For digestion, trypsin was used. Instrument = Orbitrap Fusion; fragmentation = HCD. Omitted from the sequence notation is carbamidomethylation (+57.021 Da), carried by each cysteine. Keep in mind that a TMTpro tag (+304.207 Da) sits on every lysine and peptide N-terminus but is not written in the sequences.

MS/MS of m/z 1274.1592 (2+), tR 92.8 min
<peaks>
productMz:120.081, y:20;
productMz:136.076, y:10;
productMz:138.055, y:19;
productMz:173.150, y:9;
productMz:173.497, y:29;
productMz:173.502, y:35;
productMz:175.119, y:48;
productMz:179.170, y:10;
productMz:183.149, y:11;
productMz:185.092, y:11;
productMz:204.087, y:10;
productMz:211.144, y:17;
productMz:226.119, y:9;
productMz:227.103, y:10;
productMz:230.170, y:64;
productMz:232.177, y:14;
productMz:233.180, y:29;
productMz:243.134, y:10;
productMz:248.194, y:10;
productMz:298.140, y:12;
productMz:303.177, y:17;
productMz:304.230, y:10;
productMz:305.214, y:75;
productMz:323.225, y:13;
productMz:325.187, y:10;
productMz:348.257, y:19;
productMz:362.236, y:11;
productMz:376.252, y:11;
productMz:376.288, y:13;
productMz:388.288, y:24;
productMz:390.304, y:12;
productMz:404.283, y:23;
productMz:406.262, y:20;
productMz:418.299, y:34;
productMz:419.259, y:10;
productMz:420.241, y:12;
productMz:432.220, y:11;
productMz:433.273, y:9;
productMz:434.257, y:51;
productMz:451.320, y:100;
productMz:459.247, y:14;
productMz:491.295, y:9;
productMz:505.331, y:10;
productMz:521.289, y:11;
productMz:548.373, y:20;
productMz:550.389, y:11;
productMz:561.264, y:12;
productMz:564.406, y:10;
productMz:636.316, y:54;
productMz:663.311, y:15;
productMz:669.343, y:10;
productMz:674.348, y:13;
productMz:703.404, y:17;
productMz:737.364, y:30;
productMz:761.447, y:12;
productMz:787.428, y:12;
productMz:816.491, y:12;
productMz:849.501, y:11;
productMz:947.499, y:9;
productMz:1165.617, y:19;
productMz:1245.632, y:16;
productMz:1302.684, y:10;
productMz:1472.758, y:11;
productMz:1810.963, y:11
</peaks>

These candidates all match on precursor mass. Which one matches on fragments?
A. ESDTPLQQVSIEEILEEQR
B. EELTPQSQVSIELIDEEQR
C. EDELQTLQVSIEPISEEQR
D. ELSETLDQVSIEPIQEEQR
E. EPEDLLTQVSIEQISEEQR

ESDTPLQQVSIEEILEEQR, candidate A. Matched b and y fragment ions: 15 for A, 5 for B, 5 for C, 5 for D and 5 for E.

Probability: 0.99
Peak assignments:
ion	m/z
y1	175.119
y2	303.177
cleaved tag	305.214
a1	406.262
y3	432.220
b1	434.257
b2	521.289
y4	561.264
b3	636.316
y5	674.348
b4	737.364
y6	787.428
b6	947.499
y10	1245.632
b9	1302.684
y12	1472.758
y15	1810.963